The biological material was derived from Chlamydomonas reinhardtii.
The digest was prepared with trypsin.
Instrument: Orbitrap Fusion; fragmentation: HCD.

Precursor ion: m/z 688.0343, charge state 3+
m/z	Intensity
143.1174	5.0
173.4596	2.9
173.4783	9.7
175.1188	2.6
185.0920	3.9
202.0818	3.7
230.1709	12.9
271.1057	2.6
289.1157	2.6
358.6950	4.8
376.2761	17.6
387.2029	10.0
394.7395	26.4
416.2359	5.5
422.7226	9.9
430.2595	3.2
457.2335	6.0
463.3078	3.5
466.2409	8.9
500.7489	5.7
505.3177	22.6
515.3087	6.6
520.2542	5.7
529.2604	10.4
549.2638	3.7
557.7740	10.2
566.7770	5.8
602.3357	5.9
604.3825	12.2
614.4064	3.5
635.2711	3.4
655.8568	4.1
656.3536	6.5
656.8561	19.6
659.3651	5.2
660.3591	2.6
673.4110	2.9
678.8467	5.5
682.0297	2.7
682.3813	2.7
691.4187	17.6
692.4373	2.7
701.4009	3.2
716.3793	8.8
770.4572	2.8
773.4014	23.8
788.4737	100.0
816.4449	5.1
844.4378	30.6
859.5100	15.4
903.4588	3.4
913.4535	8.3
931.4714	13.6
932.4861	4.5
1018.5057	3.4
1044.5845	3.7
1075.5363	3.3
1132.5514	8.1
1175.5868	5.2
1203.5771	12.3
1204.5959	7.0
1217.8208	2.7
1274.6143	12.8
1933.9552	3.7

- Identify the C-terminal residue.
  Lysine, K.

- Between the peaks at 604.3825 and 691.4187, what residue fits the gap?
  Delta = 87.0362; match: serine (S) (residue mass 87.0320).

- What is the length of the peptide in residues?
  Length: 19 residues.

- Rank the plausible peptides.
  [+229.1629]-ADVSGGGASSGGAAPSVEK[+229.1629]
Posterior probability: 0.99

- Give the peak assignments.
  int PS: 185.0920
int SGG: 202.0818
tag ion: 230.1709
int SSGG: 289.1157
y1: 376.2761
y5²⁺: 394.7395
b2: 416.2359
y6²⁺: 430.2595
y2: 505.3177
b3: 515.3087
b4: 602.3357
y3: 604.3825
b5: 659.3651
y4-H2O: 673.4110
p-H2O³⁺: 682.0297
y4: 691.4187
b6: 716.3793
y5-H2O: 770.4572
b7: 773.4014
y5: 788.4737
a8: 816.4449
b8: 844.4378
y6: 859.5100
b9-H2O: 913.4535
b9: 931.4714
b10: 1018.5057
y9: 1044.5845
b11: 1075.5363
b12: 1132.5514
a13: 1175.5868
b13: 1203.5771
b14: 1274.6143

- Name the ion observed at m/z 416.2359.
  The identity of the m/z 416.2359 peak is b2: the first 2 residues (AD), charge 1+.

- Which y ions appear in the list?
  y1, y2, y3, y4, y5, y6 and y9.

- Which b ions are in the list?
  b2, b3, b4, b5, b6, b7, b8, b9, b10, b11, b12, b13 and b14.

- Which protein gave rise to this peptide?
  Rab-GAP TBC domain-containing protein (CHLRE_17g737050v5, A0A2K3CRG0), residues 278 to 296.